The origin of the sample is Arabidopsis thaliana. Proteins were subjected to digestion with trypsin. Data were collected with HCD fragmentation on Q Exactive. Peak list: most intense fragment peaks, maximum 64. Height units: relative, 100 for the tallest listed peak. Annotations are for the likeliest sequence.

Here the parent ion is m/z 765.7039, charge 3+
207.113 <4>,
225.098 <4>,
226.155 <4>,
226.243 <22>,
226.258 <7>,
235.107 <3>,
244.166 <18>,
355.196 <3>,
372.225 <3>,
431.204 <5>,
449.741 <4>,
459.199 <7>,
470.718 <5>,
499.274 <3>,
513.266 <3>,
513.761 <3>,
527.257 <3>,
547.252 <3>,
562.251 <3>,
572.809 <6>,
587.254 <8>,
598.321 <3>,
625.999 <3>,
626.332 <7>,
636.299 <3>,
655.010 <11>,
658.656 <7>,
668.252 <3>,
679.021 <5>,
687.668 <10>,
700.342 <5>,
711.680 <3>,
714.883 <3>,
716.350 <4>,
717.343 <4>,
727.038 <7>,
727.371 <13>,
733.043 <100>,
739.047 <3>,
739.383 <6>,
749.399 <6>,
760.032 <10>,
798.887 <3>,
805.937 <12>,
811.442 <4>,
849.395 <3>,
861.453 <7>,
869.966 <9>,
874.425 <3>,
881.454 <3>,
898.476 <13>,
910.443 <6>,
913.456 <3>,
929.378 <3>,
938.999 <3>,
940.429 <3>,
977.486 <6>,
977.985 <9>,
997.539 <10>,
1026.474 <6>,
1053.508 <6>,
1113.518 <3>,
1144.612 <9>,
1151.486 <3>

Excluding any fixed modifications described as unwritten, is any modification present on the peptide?
Yes, namely phosphorylation on S7.

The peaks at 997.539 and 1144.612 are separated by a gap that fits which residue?
gap=147.073; residue=phenylalanine (F); residue mass=147.068

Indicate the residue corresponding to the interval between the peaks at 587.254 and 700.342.
A gap of 113.088 fits leucine or isoleucine (L/I), residue mass 113.084.

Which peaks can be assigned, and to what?
244.166 = y2 | 372.225 = y3 | 598.321 = y5 | 811.442 = y7 | 898.476 = y8 | 449.741 = y8^2 | 997.539 = y9 | 499.274 = y9^2 | 1144.612 = y10 | 572.809 = y10^2 | 714.883 = y13^2 | 658.656 = y17^3 | 687.668 = y18^3 | 235.107 = b2 | 459.199 = b4 | 587.254 = b5 | 700.342 = b6 | 1151.486 = b10 | 849.395 = b15^2 | 1026.474 = b18^2 | 226.155 = y2-18 | 355.196 = y3-17 | 881.454 = y8-17 | 749.399 = y14-98^2 | 805.937 = y15-98^2 | 869.966 = y16-98^2 | 910.443 = y16-17^2 | 940.429 = b9-98 | 470.718 = b9-98^2 | 1053.508 = b10-98 | 527.257 = b10-98^2 | 913.456 = b17-98^2 | 977.486 = b18-98^2 | 207.113 = a2 | 431.204 = a4 | 733.043 = p-98^3 | 760.032 = p-17^3 | 225.098 = int(SH) | 977.985 = b18-98^2 isotope

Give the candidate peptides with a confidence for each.
YASHQLS[Phospho]NGLFVSGRPEQPK, near certain